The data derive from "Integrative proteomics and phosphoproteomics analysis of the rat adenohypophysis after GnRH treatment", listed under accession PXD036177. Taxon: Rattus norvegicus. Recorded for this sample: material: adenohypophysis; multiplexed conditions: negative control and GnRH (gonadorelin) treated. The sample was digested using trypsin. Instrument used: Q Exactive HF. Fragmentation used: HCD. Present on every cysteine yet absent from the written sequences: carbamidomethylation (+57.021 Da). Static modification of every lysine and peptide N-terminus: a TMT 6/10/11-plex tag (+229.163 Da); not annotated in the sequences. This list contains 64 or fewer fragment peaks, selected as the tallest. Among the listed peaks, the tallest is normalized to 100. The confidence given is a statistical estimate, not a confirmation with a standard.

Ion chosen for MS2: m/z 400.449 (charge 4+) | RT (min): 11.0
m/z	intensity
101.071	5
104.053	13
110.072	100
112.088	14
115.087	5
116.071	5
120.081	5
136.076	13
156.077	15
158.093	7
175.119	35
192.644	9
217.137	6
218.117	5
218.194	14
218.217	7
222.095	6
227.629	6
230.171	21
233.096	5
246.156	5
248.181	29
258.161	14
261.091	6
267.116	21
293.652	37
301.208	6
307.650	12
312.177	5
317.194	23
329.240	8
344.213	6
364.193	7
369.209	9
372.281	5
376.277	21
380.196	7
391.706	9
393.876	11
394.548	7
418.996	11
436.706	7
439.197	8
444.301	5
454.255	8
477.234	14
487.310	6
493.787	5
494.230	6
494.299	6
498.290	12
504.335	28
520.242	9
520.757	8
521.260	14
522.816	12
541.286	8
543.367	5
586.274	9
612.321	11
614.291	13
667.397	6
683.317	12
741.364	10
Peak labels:
175.119 y1
246.156 y2
317.194 y3
454.255 y4
227.629 y4(2+)
541.286 y5
612.321 y6
741.364 y7
436.706 y8(2+)
477.234 b2
614.291 b3
307.650 b3(2+)
364.193 b4(2+)
494.230 b6(2+)
158.093 y1-NH3
104.053 imm M
110.072 imm H
112.088 imm R-NH3
230.171 intact tag
Possible peptides:
- SCHIMEASHAAR, probability 0.99
Mods: only the fixed ones
Formula: C62[13C]4H108N21[15N]O20S2
Share of listed intensity explained: 41%
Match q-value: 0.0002
Protein match: Protein SERAC1 (Serac1, A0ABK0L0E4)
Protein positions: 357-368
Taxon: Rattus norvegicus
Order not fixed by the main ion series: S1-C2